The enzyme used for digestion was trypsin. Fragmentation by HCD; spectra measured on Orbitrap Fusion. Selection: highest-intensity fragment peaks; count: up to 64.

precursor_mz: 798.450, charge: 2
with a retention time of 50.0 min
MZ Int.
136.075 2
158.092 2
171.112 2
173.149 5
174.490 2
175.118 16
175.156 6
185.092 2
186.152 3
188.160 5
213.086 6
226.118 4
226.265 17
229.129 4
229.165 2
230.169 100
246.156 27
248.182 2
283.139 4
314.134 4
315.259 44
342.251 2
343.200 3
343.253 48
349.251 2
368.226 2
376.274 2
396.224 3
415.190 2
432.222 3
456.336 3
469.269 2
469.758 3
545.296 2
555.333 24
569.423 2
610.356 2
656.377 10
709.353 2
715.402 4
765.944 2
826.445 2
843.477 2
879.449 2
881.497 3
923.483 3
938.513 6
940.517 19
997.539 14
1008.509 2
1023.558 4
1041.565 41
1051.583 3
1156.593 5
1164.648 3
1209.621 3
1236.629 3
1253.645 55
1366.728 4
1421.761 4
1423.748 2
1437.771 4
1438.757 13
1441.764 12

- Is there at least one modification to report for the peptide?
  Yes, it is modified: a TMT 6/10/11-plex tag on the N-terminus.

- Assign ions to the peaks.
  y1-NH3 = 158.092, internal-GL = 171.112, y1 = 175.118, internal-PD-CO = 185.092, internal-PD = 213.086, internal-PQ = 226.118, y2-NH3 = 229.129, cleaved tag = 230.169, y2 = 246.156, internal-PQG = 283.139, internal-PDT = 314.134, a1 = 315.259, b1 = 343.253, internal-PQGL = 396.224, y4-NH3 = 415.190, y4 = 432.222, y5 = 545.296, b3 = 555.333, b4 = 656.377, y7 = 715.402, y8-NH3 = 826.445, y8 = 843.477, b6 = 881.497, y9-NH3 = 923.483, b7 = 938.513, y9 = 940.517, y10-H2O = 1023.558, y10 = 1041.565, b8 = 1051.583, y11 = 1156.593, y12-NH3 = 1236.629, y12 = 1253.645, b12 = 1421.761

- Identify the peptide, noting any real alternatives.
  (+229.16)-LPDTPQGLLGEAR - 99%

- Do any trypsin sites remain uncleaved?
  None present.

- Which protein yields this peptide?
  Endoglin (ENG, P17813), residues 292 to 304.

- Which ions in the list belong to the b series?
  b1, b3, b4, b6, b7, b8 and b12.